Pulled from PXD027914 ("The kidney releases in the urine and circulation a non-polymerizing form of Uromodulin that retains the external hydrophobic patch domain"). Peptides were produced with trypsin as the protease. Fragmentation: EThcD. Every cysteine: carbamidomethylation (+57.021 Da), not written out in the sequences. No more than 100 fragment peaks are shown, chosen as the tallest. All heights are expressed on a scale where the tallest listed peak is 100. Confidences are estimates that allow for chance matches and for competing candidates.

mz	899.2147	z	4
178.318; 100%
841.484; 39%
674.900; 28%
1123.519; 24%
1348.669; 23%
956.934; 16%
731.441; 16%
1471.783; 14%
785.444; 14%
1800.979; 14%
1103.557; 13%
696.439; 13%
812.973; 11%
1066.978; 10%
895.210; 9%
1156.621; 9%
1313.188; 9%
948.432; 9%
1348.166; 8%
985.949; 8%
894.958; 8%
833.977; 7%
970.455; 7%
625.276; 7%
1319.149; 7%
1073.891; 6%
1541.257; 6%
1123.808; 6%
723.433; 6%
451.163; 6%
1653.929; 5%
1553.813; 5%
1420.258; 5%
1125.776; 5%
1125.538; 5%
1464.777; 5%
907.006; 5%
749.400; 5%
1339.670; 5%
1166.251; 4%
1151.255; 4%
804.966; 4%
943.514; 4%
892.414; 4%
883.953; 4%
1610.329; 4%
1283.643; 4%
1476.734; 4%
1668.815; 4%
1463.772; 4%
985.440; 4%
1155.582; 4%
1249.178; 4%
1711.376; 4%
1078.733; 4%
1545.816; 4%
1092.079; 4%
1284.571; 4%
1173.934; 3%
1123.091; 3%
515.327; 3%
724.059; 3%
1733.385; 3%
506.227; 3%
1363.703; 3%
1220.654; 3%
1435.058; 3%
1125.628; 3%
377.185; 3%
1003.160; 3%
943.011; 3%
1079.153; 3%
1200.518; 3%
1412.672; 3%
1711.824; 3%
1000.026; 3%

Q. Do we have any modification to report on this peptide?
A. The answer is no.

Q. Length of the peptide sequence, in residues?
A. 32 residues.

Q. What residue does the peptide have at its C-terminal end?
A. Lysine (K).

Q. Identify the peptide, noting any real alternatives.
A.
1) EMVEYSLTKGQEIADSMGYIPLPPSVVEQVRK: fairly confident, 95%
2) EMVEYSLTEGQKIADSMGYIPLPPSVVEQVRK: doubtful, 5%
More than one sequence is compatible with the scan.

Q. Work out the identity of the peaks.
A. 674.900 -> y12^2; 731.441 -> y13^2; 812.973 -> y14^2; 841.484 -> y15^2; 907.006 -> y16^2; 1471.783 -> y27^2; 723.433 -> z13^2; 804.966 -> z14^2; 1000.026 -> z18^2; 1092.079 -> z20^2; 1313.188 -> z24^2; 1363.703 -> z25^2; 1420.258 -> z26^2; 1463.772 -> z27^2; 956.934 -> b17^2; 985.440 -> b18^2; 1066.978 -> b19^2; 1123.519 -> b20^2; 377.185 -> c3; 506.227 -> c4; 970.455 -> c8; 1412.672 -> c12; 1711.824 -> c15; 1476.734 -> c27^2; 1541.257 -> c28^2; 515.327 -> z4+H; 948.432 -> b17-NH3^2; 894.958 -> prec-NH3^4; 895.210 -> prec-NH3^4 isotope; 985.949 -> b18^2 isotope

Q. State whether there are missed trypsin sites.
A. Missed cleavages: 2; C-terminal to K9 and R31.

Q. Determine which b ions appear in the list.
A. b17, b18, b19 and b20.

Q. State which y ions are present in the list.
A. y12, y13, y14, y15, y16 and y27.